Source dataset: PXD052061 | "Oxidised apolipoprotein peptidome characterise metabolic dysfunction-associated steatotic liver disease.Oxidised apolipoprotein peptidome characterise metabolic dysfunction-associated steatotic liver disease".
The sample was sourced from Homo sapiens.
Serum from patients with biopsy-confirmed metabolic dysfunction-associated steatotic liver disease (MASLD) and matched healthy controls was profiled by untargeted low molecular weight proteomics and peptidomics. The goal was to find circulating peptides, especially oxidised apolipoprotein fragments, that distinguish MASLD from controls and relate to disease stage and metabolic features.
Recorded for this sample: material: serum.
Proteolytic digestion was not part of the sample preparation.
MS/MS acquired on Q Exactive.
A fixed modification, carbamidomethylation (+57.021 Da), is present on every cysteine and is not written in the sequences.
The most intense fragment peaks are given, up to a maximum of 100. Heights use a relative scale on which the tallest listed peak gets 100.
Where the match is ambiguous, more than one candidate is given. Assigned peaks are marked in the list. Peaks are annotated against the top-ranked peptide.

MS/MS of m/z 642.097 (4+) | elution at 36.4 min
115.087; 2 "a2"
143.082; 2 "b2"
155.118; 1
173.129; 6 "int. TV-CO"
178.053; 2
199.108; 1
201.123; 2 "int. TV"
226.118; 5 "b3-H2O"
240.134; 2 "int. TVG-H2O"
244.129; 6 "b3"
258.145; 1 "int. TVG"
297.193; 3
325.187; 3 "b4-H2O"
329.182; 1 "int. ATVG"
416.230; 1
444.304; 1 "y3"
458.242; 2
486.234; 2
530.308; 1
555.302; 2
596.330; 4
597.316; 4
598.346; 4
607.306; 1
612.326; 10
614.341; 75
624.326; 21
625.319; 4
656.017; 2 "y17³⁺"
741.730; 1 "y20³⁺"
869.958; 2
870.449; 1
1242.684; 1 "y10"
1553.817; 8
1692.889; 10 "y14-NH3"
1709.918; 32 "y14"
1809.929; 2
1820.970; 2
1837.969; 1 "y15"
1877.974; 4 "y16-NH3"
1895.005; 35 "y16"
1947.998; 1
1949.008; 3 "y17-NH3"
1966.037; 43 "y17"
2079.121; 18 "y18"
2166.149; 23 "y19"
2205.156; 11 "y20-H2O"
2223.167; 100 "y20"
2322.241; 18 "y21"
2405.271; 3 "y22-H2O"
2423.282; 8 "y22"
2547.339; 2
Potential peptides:
* AATVGSLAGQPLQERAQAWGERLR - good, 90%
Modified residues: none
Formula: C110H181N37O34
Calculated monoisotopic mass: 2564.3572 Da
Share of listed intensity explained: 69%
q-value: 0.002
From protein: Apolipoprotein E (APOE, P02649)
Neutral mass: 2564.359 Da
Stretches of unproven order: P11-E14, R15-E21, R22-R24